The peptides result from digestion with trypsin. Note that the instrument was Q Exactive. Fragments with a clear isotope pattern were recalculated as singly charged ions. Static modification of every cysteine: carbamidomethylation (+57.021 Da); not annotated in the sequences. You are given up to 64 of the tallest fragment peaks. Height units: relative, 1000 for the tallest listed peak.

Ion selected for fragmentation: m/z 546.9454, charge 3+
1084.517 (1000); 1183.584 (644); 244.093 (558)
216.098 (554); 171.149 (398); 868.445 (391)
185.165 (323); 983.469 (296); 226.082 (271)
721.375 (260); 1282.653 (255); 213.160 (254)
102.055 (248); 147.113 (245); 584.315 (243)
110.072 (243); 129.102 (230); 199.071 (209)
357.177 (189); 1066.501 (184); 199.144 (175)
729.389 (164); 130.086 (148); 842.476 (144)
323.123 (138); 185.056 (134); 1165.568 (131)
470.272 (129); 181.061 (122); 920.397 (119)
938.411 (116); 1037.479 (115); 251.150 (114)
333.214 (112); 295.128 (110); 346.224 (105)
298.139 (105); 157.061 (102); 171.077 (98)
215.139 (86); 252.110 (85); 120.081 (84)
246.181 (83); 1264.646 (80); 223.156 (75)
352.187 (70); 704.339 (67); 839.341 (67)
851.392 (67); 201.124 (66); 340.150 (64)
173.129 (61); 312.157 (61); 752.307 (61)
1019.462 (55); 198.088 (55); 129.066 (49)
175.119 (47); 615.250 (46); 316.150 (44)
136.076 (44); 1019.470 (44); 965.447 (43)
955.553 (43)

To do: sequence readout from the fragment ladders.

Precursor m/z = 546.9454, charge = 3+, neutral mass = 1637.814 Da.

y-ion ladder, read starting at the C-terminus, from H2O plus a proton (19.018):
y1 147.113: +128.095 = K
y2 246.181: +99.068 = V
y3 333.214: +87.033 = S
y4 470.272: +137.058 = H
y5 584.315: +114.043 = N
y6 721.375: +137.060 = H
y7 868.445: +147.070 = F
y8 983.469: +115.024 = D
y9 1084.517: +101.048 = T
y10 1183.584: +99.067 = V
y11 1282.653: +99.069 = V
From the final y ion to the whole peptide (MH+): 356.17 = an unassigned stretch

Beginning at a proton (1.007), read the b ions from the N-terminus:
b2 244.093: +243.086 = a gap that could be D + Q, or E + N, or G + W
b3 357.177: +113.084 = L/I

These steps get as far as [243.086]LVVTDFHNHSVK, leaving the gaps open. L = Leu or Ile.

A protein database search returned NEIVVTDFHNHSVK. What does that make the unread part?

243.086 = NE (calculated 243.086)
Whole peptide: calculated 1637.816 Da, measured 1637.814.

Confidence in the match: near certain, 99%
Peak identities: 147.11 y1 +K | 246.18 y2 +V | 333.21 y3 +S | 470.27 y4 +H | 584.32 y5 +N | 721.38 y6 +H | 868.45 y7 +F | 983.47 y8 +D | 1084.52 y9 +T | 1183.58 y10 +V | 1282.65 y11 +V | 244.09 b2 +NE | 357.18 b3 +I | 129.10 y1-18 | 130.09 y1-17 | 352.19 y6-18^2+ | 1066.50 y9-18 | 1165.57 y10-18 | 1264.65 y11-18 | 226.08 b2-18 | 340.15 b3-17 | 216.10 a2 | 171.15 internal VV-28 | 173.13 internal VT-28 | 185.17 internal IV-28 | 199.14 internal VV | 201.12 internal VT | 213.16 internal IV | 252.11 internal HN | 298.14 internal VTD-18 | 316.15 internal VTD | 102.06 Imm-E | 110.07 Imm-H | 120.08 Imm-F